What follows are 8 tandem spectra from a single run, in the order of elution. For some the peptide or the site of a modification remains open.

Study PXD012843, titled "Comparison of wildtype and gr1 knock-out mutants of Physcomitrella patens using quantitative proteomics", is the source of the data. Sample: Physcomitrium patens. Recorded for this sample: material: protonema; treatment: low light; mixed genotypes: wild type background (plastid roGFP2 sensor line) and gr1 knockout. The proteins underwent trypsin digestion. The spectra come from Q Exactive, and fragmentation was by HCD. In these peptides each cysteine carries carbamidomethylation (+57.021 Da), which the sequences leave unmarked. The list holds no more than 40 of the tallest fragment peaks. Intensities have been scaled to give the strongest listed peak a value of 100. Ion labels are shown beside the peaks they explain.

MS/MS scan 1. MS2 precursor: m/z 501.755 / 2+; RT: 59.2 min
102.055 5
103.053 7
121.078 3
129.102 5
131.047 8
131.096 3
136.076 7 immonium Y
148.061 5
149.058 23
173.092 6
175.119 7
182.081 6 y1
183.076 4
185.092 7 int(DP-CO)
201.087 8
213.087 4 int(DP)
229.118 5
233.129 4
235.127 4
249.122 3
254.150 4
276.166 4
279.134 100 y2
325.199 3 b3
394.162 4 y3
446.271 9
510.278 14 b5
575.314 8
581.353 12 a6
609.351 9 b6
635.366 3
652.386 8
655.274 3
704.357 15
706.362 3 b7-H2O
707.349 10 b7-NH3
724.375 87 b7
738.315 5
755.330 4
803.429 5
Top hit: RPAANVDPY, almost certain
Explained intensity: 61%; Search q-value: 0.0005; Observed mass: 1001.495 Da; Peptide ends: one end was not made by the enzyme; Residues the ladder does not order: R1-A3, A4-N5

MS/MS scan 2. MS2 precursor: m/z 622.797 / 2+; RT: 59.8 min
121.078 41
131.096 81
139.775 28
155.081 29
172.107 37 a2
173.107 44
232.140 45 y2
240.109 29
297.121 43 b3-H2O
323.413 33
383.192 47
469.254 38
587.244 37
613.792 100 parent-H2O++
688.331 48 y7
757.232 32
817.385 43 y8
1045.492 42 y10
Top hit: QADLENAAAEGR, highly likely
Explained intensity: 45%; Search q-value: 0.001; Species: Physcomitrium patens; Observed mass: 1243.579 Da; Residues the ladder does not order: Q1-A2, D3-L4, N6-E10, G11-R12

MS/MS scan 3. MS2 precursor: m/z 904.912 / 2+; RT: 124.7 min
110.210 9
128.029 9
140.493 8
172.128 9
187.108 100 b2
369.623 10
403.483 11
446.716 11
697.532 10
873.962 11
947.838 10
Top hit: VSKTDCYAHSVM(+15.99)LNPA, about even
Observed mass: 1807.809 Da

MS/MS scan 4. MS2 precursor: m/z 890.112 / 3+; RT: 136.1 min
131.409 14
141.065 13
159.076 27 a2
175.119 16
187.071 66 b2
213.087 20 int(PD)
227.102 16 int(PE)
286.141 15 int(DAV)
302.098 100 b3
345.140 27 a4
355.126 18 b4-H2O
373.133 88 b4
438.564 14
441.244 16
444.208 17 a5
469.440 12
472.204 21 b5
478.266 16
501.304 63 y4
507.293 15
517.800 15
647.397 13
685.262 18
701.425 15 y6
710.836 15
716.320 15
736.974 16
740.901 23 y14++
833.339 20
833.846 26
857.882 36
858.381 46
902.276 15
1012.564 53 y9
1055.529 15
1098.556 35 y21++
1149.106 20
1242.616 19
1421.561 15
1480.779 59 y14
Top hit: ADDAVSDANTNLPNGSLPDVSLPEKK via the M+1 peak, highly likely
Explained intensity: 61%; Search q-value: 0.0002; Species: Physcomitrium patens; Observed mass: 2667.314 Da (M+1 peak); Residues the ladder does not order: A1-D2, S6-L12, P13-L17, P18-V20, S21-L22, P23-K26

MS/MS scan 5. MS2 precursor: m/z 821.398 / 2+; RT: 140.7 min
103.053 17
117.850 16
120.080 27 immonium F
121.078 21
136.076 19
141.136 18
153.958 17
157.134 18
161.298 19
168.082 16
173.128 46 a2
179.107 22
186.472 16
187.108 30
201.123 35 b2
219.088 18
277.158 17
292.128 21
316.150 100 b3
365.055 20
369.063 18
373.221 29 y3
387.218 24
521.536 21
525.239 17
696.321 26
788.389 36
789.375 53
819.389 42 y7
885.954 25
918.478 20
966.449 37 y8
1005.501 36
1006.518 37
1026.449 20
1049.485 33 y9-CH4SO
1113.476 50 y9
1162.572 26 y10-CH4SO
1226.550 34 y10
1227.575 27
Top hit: SIDVIM(+15.99)FTSEEPTR via the M+1 peak, almost certain
Explained intensity: 41%; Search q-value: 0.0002; Species: Physcomitrium patens; Observed mass: 1640.781 Da (M+1 peak); Residues the ladder does not order: S1-I2, T8-E11, P12-R14

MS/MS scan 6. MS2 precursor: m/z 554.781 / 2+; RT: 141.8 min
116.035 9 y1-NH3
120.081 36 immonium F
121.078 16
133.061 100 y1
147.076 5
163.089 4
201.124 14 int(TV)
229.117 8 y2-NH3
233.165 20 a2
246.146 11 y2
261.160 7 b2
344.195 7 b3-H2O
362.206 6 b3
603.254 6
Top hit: FLTEGTVDIN, more likely than not
Observed mass: 1107.547 Da

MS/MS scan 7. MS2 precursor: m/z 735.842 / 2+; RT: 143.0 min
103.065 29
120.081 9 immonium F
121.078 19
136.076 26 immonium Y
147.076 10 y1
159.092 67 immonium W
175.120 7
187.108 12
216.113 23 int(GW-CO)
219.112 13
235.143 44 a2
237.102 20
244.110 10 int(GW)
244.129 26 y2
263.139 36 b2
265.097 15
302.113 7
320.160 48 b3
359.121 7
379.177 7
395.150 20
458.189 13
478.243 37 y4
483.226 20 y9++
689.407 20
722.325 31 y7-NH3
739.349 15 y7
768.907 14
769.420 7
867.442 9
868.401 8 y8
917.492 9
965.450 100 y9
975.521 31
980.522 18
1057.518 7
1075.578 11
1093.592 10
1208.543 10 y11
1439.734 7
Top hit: VYGWPEGGFPHPQ, almost certain
Explained intensity: 62%; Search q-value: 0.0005; Observed mass: 1469.669 Da; Peptide ends: one end was not made by the enzyme; Residues the ladder does not order: V1-Y2, G7-F9, P10-H11

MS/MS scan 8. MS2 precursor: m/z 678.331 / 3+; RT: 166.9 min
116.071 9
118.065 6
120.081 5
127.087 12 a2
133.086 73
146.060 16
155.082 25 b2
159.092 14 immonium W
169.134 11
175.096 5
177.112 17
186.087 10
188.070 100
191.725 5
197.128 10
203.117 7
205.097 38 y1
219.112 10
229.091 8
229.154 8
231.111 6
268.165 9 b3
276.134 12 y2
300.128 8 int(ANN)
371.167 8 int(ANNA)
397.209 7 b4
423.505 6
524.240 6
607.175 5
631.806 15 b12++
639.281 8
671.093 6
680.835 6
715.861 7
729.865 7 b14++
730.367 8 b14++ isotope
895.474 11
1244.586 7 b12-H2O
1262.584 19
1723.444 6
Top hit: GPLENLSDHLADPVANNAW, highly likely
Explained intensity: 31%; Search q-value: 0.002; Species: Physcomitrium patens; Observed mass: 2031.971 Da; Peptide ends: one end was not made by the enzyme; Residues the ladder does not order: G1-P2, N5-D12, P13-V14, A15-N17